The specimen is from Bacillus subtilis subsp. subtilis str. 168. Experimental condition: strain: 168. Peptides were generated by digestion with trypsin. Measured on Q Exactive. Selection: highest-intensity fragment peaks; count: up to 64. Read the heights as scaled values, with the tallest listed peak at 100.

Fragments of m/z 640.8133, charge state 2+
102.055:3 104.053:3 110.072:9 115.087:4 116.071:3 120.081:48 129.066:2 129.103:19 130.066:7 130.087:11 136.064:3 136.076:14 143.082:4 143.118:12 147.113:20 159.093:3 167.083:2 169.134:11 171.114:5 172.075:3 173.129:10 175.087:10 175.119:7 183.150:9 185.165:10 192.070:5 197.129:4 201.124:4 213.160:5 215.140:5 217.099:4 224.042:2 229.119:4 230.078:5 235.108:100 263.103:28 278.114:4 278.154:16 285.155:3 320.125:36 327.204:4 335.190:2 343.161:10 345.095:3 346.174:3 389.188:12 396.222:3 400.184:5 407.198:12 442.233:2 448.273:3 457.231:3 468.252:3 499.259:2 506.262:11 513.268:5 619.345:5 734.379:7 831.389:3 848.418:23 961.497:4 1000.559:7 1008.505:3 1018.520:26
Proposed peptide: DFGLNDIVEMK
ID confidence: 99%
Also possible: none in contention
Mods: none; Molecular formula: C56H89N13O19S; Explained intensity: 73%; Bonds covered: 9 of 10; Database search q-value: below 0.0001; From protein: Uncharacterized protein YyzM (yyzM, C0H3V8); Position in protein: 5-15; Species: Bacillus subtilis; Observed mass: 1279.612 Da
What each peak is:
mz,ion
102.06,Imm-E
104.05,Imm-M
120.08,Imm-F
129.10,y1-H2O
130.09,y1-NH3
143.12,GL-CO internal
147.11,y1
171.11,GL internal
185.17,IV-CO internal
201.12,DI-CO internal
213.16,IV internal
229.12,DI internal
230.08,ND internal
235.11,a2
263.10,b2
278.15,y2
285.16,GLN internal
320.13,b3
343.16,LND internal
389.19,y3-H2O
400.18,GLND internal
407.20,y3
442.23,NDIV internal
457.23,DIVE internal
506.26,y4
619.35,y5
734.38,y6
831.39,y7-NH3
848.42,y7
961.50,y8
1018.52,y9